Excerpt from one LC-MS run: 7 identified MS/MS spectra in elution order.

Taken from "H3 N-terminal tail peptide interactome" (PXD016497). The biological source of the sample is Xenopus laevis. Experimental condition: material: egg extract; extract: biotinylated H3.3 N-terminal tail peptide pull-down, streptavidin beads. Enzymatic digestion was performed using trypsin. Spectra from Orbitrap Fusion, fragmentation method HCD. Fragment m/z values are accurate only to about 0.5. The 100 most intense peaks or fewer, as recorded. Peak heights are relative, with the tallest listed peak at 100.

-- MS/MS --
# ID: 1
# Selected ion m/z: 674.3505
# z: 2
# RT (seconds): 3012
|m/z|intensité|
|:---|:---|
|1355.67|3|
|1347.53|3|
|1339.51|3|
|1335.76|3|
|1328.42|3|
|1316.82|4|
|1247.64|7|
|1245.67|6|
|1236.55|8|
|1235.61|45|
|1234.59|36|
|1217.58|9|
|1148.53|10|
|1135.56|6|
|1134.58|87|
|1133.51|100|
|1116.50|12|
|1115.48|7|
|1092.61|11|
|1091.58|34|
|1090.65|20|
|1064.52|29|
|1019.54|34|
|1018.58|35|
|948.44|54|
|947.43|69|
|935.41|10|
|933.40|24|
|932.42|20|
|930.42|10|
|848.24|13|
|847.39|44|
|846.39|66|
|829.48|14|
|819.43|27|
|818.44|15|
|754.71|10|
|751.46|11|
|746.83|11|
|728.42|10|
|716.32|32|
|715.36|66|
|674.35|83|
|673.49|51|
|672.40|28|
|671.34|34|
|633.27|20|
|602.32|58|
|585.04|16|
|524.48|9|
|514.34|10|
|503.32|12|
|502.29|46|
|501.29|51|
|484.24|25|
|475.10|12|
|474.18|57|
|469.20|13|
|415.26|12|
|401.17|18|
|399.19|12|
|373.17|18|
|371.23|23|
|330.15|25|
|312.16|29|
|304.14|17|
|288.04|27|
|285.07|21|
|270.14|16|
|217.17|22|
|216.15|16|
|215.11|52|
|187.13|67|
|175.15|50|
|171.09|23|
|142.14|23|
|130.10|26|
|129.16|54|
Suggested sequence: ITDATMLQGIER
Reliability: firm
Explained intensity: 50%; Backbone bonds with an ion: 10 of 11
Labelled peaks:
  175.15 y1
  187.13 a2
  215.11 b2
  304.14 y2
  312.16 b3-18
  330.15 b3
  373.17 a4
  399.19 y3-18
  401.17 b4
  474.18 y4
  475.10 y4 13C
  484.24 b5-18
  602.32 y5
  633.27 b6
  715.36 y6
  716.32 y6 13C
  728.42 b7-18
  846.39 y7
  847.39 y7 13C
  930.42 y8-17
  947.43 y8
  1018.58 y9
  1115.48 y10-18
  1116.50 y10-17
  1133.51 y10
  1134.58 y10 13C
  1217.58 y11-17
  1234.59 y11

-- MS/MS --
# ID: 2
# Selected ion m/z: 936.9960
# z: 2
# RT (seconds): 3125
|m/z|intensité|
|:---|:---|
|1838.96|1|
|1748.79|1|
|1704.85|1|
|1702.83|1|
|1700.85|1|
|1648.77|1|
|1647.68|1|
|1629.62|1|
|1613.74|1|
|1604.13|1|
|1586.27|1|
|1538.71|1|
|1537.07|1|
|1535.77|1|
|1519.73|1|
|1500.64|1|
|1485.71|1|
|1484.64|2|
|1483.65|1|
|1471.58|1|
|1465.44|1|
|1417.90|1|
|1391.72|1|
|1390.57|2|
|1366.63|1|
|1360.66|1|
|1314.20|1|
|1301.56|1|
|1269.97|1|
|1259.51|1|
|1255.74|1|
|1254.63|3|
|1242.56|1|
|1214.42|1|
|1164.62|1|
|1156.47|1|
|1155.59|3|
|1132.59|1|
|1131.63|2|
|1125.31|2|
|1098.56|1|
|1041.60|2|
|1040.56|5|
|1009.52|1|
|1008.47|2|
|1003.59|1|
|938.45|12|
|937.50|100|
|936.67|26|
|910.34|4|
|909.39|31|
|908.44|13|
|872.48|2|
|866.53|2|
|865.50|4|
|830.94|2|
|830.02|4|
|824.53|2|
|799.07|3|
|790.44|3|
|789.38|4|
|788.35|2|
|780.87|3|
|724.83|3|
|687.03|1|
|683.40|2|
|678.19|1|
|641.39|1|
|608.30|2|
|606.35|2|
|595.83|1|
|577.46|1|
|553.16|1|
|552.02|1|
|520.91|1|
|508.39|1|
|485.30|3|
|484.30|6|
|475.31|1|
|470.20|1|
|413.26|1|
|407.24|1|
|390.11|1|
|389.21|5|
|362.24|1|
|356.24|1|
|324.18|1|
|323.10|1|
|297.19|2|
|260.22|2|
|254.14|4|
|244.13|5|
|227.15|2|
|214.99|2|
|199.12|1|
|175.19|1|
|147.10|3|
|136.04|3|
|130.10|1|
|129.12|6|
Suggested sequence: VDVNGEKEHPLFTFLK
Reliability: firm
Explained intensity: 13%; Backbone bonds with an ion: 8 of 15
Labelled peaks:
  129.12 y1-18
  147.10 y1
  214.99 b2
  260.22 y2
  389.21 y3-18
  390.11 y3-18 13C
  407.24 y3
  508.39 y4
  724.83 b13-18(2+)
  780.87 y13(2+)
  830.02 y14(2+)
  865.50 y7
  866.53 y7 13C
  1008.47 b9
  1009.52 b9 13C
  1131.63 y9
  1132.59 y9 13C
  1613.74 b14

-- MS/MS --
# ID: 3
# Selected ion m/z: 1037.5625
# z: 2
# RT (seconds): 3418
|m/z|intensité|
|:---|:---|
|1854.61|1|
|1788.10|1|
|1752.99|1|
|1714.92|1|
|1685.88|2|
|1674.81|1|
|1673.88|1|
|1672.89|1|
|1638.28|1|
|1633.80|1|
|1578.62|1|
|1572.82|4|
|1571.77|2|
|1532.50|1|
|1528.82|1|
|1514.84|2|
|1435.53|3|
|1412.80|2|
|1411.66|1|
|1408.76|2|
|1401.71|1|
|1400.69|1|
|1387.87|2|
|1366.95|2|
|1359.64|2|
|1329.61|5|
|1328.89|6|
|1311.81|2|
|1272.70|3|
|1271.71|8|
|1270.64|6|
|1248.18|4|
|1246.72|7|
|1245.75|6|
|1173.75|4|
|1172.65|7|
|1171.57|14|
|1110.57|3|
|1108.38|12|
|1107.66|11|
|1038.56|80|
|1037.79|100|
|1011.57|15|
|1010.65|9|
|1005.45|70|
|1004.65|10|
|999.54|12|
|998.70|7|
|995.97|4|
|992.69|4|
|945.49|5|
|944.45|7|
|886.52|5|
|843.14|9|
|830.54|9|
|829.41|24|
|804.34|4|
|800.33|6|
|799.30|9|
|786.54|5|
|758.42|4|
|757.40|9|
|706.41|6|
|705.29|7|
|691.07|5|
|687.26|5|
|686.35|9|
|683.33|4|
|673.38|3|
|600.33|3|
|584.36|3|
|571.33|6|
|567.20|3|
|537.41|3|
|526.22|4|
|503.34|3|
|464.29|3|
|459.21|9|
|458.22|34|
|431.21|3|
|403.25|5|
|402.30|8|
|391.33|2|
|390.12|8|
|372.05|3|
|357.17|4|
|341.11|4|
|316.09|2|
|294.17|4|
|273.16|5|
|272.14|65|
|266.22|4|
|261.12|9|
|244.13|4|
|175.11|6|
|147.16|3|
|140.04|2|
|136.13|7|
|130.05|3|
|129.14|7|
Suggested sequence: LFEISDVVVKDPSKDVGAR
Reliability: firm
Explained intensity: 17%; Backbone bonds with an ion: 10 of 18
Labelled peaks:
  175.11 y1
  244.13 b2-17
  261.12 b2
  372.05 b3-18
  390.12 b3
  402.30 y4
  503.34 b4
  705.29 b6
  804.34 b7
  829.41 y8
  830.54 y8 13C
  843.14 y16(2+)
  944.45 y9
  1171.57 y11
  1172.65 y11 13C
  1245.75 b11
  1270.64 y12
  1411.66 b13-18
  1412.80 b13-17
  1571.77 y15
  1672.89 b15
  1673.88 b15 13C

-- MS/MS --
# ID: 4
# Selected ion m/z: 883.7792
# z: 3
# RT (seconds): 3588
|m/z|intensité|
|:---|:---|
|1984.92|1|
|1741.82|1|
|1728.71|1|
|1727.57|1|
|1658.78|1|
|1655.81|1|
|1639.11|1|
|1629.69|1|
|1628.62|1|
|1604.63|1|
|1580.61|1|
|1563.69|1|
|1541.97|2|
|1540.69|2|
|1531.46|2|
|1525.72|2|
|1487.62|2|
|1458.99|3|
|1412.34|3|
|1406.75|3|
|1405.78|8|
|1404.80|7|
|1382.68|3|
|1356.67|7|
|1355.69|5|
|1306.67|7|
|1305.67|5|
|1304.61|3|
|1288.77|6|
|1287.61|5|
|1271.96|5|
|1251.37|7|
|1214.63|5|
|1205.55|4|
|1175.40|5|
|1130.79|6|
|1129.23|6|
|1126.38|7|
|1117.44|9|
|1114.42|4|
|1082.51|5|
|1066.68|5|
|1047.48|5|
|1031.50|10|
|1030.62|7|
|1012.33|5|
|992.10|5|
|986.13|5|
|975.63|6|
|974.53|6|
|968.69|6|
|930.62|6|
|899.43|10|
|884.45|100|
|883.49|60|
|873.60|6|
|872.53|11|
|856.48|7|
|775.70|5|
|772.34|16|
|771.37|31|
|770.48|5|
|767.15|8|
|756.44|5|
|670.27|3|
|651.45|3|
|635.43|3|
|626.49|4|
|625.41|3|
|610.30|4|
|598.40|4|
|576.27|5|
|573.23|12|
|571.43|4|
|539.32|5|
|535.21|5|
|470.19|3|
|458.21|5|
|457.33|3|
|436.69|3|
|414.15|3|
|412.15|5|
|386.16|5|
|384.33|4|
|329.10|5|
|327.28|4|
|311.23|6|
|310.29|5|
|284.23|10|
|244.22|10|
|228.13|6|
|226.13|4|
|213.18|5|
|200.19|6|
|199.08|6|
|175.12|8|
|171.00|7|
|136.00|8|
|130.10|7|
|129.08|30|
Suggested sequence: GILSAESVGNSESITSSGTTPTPTTVR
Reliability: good
Explained intensity: 24%; Backbone bonds with an ion: 10 of 26
Labelled peaks:
  171.00 b2
  175.12 y1
  284.23 b3
  386.16 y7(2+)
  436.69 y8(2+)
  458.21 y4-18
  571.43 b6
  573.23 y5
  767.15 b16(2+)
  771.37 y7
  772.34 y7 13C
  872.53 y8
  873.60 y8 13C
  1030.62 y10
  1031.50 y21-17(2+) or y21-18(2+)
  1117.44 y11
  1129.23 b24-18(2+)
  1305.67 y13
  1487.62 y15-18
  1658.78 b18-18

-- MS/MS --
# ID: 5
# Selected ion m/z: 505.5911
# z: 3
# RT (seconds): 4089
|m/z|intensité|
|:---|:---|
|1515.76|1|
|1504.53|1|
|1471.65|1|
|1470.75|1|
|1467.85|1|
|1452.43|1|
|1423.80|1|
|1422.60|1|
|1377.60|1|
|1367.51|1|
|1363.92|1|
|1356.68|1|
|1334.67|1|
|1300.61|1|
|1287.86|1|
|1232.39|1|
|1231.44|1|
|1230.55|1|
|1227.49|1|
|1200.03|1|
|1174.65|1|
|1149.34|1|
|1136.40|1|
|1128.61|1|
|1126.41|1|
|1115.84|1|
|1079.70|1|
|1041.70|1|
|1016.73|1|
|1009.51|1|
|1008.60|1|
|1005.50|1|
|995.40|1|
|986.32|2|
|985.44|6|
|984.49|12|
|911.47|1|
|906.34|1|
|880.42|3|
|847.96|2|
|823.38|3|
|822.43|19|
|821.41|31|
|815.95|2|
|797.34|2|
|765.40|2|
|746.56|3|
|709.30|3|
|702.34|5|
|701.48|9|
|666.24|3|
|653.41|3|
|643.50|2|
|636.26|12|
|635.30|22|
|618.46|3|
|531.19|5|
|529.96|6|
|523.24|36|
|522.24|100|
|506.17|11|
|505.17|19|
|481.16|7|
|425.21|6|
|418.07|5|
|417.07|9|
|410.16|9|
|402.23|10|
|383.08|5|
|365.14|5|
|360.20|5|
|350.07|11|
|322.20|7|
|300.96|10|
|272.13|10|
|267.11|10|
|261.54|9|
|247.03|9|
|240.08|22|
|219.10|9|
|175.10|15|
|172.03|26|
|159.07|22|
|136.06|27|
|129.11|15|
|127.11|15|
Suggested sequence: GNIDMYWIPHIR
Reliability: firm
Explained intensity: 59%; Backbone bonds with an ion: 9 of 11
Labelled peaks:
  136.06 immonium Y
  159.07 immonium W
  172.03 b2
  175.10 y1
  261.54 y4(2+)
  267.11 b3-18
  383.08 b4-17
  425.21 y3
  522.24 y4
  523.24 y4 13C
  531.19 b5
  618.46 y5-17
  635.30 y5
  636.26 y5 13C
  821.41 y6
  822.43 y6 13C
  880.42 b7
  984.49 y7
  985.44 y7 13C
  1227.49 b10
  1230.55 y9

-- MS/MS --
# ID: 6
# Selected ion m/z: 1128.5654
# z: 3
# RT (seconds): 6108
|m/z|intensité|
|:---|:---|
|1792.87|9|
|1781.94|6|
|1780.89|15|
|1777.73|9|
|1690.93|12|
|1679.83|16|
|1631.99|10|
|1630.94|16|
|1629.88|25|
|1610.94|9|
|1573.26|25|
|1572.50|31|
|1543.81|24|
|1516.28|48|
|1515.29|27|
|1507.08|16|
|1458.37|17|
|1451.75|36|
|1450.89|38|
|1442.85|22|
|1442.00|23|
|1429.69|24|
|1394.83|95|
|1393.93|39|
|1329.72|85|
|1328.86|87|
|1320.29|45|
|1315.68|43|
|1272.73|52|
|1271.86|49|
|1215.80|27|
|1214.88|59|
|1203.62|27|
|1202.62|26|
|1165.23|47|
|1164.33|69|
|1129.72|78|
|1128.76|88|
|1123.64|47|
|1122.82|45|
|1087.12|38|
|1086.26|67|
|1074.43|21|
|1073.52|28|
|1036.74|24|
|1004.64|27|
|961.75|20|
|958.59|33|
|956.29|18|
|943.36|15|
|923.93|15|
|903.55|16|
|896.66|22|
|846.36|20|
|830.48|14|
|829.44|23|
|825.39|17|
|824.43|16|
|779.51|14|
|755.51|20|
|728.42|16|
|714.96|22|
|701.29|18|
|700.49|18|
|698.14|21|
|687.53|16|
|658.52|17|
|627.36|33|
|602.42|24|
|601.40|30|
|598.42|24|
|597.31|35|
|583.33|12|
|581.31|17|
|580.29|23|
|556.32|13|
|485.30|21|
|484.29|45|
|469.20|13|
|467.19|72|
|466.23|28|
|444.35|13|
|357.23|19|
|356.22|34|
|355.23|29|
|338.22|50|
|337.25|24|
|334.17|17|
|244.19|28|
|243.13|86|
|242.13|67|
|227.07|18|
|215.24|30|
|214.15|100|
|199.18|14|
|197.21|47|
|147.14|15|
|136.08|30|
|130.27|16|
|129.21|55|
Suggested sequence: QILELMNNTGVSYETFDILEDEEVRQGLK
Reliability: firm
Explained intensity: 45%; Backbone bonds with an ion: 21 of 28
Labelled peaks:
  129.21 y1-18
  136.08 immonium Y
  147.14 y1
  214.15 a2
  242.13 b2
  337.25 b3-18
  338.22 b3-17
  355.23 b3
  466.23 b4-18
  484.29 b4
  580.29 b5-17
  583.33 y5-18
  597.31 b5
  601.40 y5
  658.52 y11(2+)
  700.49 y6
  714.96 y12(2+)
  728.42 b6
  824.43 b7-18
  825.39 b7-17
  829.44 y7
  830.48 y7 13C
  846.36 y14(2+)
  896.66 y15(2+)
  956.29 b8
  958.59 y8
  1073.52 y9
  1074.43 y9 13C
  1086.26 y18(2+)
  1122.82 precursor-18(3+)
  1164.33 y20(2+)
  1202.62 y10
  1214.88 y21(2+)
  1271.86 y22(2+)
  1315.68 y11
  1328.86 y23(2+)
  1393.93 y24(2+)
  1450.89 y25(2+)
  1515.29 y26(2+)
  1543.81 y13
  1690.93 y14

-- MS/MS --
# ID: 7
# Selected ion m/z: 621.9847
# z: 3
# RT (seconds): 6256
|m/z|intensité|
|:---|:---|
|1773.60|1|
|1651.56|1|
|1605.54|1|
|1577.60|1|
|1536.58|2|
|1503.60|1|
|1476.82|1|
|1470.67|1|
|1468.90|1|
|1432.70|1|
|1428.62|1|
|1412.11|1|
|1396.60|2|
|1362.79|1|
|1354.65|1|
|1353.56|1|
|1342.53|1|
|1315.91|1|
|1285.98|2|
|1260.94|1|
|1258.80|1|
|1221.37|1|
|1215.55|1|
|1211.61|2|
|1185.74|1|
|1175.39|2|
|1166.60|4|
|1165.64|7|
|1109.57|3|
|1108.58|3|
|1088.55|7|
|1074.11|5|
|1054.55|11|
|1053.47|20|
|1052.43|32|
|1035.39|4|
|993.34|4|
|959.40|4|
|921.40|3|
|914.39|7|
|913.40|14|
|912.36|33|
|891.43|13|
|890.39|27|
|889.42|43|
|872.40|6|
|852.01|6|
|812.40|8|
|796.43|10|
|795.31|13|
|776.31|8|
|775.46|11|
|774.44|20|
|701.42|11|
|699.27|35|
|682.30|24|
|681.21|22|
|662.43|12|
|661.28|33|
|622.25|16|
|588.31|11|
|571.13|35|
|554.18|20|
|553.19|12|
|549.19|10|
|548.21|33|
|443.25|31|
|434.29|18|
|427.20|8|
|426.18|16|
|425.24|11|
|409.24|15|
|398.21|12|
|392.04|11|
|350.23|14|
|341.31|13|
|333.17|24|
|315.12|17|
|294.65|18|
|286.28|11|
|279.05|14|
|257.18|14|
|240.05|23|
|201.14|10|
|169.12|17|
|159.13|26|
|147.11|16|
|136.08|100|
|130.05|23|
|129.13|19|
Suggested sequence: QQWQQLYDILNTWK
Reliability: firm
Explained intensity: 72%; Backbone bonds with an ion: 12 of 13
Labelled peaks:
  129.13 y1-18 or b2(2+)
  130.05 y1-17
  136.08 immonium Y
  147.11 y1
  159.13 immonium W
  240.05 b2-17
  257.18 b2
  286.28 b4(2+)
  315.12 y2-18
  333.17 y2
  350.23 b5(2+)
  425.24 b3-18
  426.18 b3-17
  434.29 y3
  443.25 b3
  548.21 y4
  549.19 y4 13C
  553.19 b4-18
  554.18 b4-17
  571.13 b4
  661.28 y5
  662.43 y5 13C
  681.21 b5-18
  682.30 b5-17
  699.27 b5
  774.44 y6
  775.46 y6 13C
  795.31 b6-17
  812.40 b6
  872.40 y7-17
  889.42 y7
  890.39 y7 13C
  1035.39 y8-17
  1052.43 y8
  1053.47 y8 13C
  1165.64 y9
  1166.60 y9 13C